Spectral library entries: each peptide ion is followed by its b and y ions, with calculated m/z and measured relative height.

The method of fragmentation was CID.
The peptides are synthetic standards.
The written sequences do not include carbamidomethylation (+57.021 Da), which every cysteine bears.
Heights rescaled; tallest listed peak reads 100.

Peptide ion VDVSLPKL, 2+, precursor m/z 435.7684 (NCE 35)
132.102/2% y1+;
215.103/46% b2+;
260.197/4% y2+;
279.186/2% y5++;
314.171/29% b3+;
328.721/16% y6++;
357.250/54% y3+;
370.221/6% b7++;
386.234/1% y7++;
401.203/8% b4+;
470.334/24% y4+;
514.287/22% b5+;
557.366/92% y5+;
611.340/1% b6+;
656.434/100% y6+;
739.435/8% b7+;
771.461/17% y7+

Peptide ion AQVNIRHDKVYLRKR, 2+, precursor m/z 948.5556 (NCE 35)
299.171/1% b3+;
303.214/3% y2+;
410.233/1% b7++;
413.214/1% b4+;
459.315/1% y3+;
481.817/1% y7++;
526.298/3% b5+;
539.330/1% y8++;
572.399/2% y4+;
581.328/1% b10++;
607.859/1% y9++;
662.860/1% b11++;
682.399/12% b6+;
685.910/1% y10++;
719.402/3% b12++;
735.462/2% y5+;
742.452/4% y11++;
797.452/27% b13++;
819.458/7% b7+;
834.531/4% y6+;
849.008/3% y13++;
861.500/90% b14++;
934.485/100% b8+;
962.626/60% y7+;
1062.580/3% b9+;
1077.653/7% y8+;
1161.649/2% b10+;
1214.712/9% y9+;
1324.712/2% b11+;
1370.813/1% y10+;
1437.796/3% b12+;
1593.897/3% b13+;
1597.940/1% y12+;
1697.008/1% y13+;
1721.992/5% b14+

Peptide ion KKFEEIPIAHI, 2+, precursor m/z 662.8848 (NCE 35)
257.197/5% b2+;
269.161/14% y2+;
332.213/1% y6++;
340.198/10% y3+;
388.221/1% b6++;
404.266/3% b3+;
453.282/3% y4+;
461.256/1% y8++;
493.289/1% b8++;
528.808/5% b9++;
533.308/17% b4+;
550.335/47% y5+;
597.338/100% b10++;
598.837/67% y10++;
775.435/40% b6+;
792.461/10% y7+;
872.488/4% b7+;
921.504/12% y8+;
985.572/15% b8+;
1056.609/39% b9+;
1068.572/33% y9+;
1193.668/1% b10+;
1196.667/5% y10+

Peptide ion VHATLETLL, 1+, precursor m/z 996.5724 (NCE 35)
308.172/1% b3+;
346.234/1% y3+;
409.219/2% b4+;
475.276/1% y4+;
522.303/8% b5+;
588.360/1% y5+;
651.346/17% b6+;
689.408/1% y6+;
752.394/22% b7+;
760.445/1% y7+;
865.478/100% b8+;
897.504/1% y8+

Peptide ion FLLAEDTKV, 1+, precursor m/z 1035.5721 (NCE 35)
347.229/13% y3+;
374.244/18% b3+;
445.281/18% b4+;
462.256/21% y4+;
574.324/34% b5+;
591.298/19% y5+;
662.336/33% y6+;
689.350/44% b6+;
775.420/37% y7+;
790.398/100% b7+;
888.504/5% y8+;
918.493/55% b8+

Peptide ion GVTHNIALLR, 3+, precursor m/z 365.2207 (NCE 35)
144.605/1% y2++;
157.097/7% b2+;
175.119/1% y1+;
198.106/1% b4++;
201.147/3% y3++;
236.666/3% y4++;
258.145/1% b3+;
288.203/11% y2+;
293.208/1% y5++;
311.669/9% b6++;
347.188/25% b7++;
350.229/1% y6++;
395.204/3% b4+;
401.287/42% y3+;
403.730/4% b8++;
418.759/1% y7++;
460.272/1% b9++;
469.283/100% y8++;
472.324/17% y4+;
509.247/1% b5+;
518.817/1% y9++;
585.408/1% y5+;
622.331/2% b6+;
693.368/2% b7+;
699.451/1% y6+;
806.452/1% b8+